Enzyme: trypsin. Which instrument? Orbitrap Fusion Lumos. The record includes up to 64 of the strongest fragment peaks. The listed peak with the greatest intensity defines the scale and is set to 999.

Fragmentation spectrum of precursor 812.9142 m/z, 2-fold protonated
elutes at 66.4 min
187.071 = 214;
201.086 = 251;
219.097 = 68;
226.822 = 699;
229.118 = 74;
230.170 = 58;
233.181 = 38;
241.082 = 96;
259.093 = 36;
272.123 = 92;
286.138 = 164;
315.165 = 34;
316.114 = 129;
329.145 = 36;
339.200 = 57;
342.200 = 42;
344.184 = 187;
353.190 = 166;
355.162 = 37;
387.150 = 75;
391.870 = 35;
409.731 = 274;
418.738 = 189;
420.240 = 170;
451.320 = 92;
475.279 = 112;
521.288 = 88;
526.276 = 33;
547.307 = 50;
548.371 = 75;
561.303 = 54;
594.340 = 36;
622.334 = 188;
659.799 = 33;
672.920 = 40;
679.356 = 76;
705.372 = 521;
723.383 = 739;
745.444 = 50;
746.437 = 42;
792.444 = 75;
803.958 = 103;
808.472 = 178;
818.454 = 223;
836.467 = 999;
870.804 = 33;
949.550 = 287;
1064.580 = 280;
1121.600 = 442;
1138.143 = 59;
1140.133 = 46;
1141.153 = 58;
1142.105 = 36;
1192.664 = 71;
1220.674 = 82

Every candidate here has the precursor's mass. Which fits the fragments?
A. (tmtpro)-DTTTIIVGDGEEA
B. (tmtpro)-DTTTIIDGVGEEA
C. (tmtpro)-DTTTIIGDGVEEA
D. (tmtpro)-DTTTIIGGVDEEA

Choice B ((tmtpro)-DTTTIIDGVGEEA). A count of matched b and y ions gives 8 for A, 10 for B, 8 for C and 7 for D.

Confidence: confident
Fragment assignments: b5 (836.467) | b4 (723.383) | b4-18 (705.372) | b8 (1121.600) | b6 (949.550) | b7 (1064.580) | y2-18 (201.086) | b5-18 (818.454) | int. GE (187.071) | b3 (622.334) | a5 (808.472) | b1 (420.240) | int. IDG (286.138) | int. GEE (316.114) | int. EE-18 (241.082) | int. DGV (272.123) | b2 (521.288) | b9 (1220.674) | y4-18 (387.150) | int. ID (229.118) | a9 (1192.664) | y2 (219.097) | int. IID (342.200) | int. EE (259.093) | int. DGVG (329.145) | a3 (594.340)